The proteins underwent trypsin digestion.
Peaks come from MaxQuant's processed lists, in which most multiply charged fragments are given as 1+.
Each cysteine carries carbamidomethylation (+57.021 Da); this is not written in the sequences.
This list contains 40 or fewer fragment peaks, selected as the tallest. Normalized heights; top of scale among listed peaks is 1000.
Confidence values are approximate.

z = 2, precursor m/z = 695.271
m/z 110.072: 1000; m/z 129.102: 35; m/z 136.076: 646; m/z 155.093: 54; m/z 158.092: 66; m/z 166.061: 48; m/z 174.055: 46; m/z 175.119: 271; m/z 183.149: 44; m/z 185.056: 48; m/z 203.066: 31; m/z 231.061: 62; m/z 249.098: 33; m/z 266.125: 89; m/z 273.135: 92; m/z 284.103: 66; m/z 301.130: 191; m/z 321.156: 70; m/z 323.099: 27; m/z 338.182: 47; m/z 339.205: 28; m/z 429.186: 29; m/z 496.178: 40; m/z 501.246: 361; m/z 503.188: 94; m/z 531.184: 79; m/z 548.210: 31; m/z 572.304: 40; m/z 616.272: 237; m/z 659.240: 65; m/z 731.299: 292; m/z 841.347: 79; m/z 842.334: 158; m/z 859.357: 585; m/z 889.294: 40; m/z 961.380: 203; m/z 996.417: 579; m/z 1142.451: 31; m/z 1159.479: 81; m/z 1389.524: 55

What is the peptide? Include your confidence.
DDYHQDDYYR - 0.99

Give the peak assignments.
y1 175.119 | y2 338.182 | y3 501.246 | y4 616.272 | y5 731.299 | y6 859.357 | y7 996.417 | y8 1159.479 | b2 231.061 | b4 531.184 | b5 659.240 | b7 889.294 | y1-NH3 158.092 | y2-NH3 321.156 | y6-H2O 841.347 | y6-NH3 842.334 | y8-NH3 1142.451 | a2 203.066 | a4 503.188 | parent 1389.524 | int HQ 266.125 | int YH-CO 273.135 | int YH 301.130 | int YHQ 429.186 | int HQDD 496.178 | imm. H 110.072 | imm. Y 136.076

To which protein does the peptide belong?
Uncharacterized protein LOC118261880 isoform X1 (LOC118261880, A0A9R0CTI2, Spodoptera frugiperda), residues 315 to 324 (not unique: other genes encoding it, 1).

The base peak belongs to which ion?
The ion at m/z 110.072 is imm. H, corresponding to the immonium ion of histidine.

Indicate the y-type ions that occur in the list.
y1, y2, y3, y4, y5, y6, y7 and y8.

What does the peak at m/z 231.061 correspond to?
The signal at m/z 231.061 corresponds to b2, namely the first 2 residues (DD), charge 1+.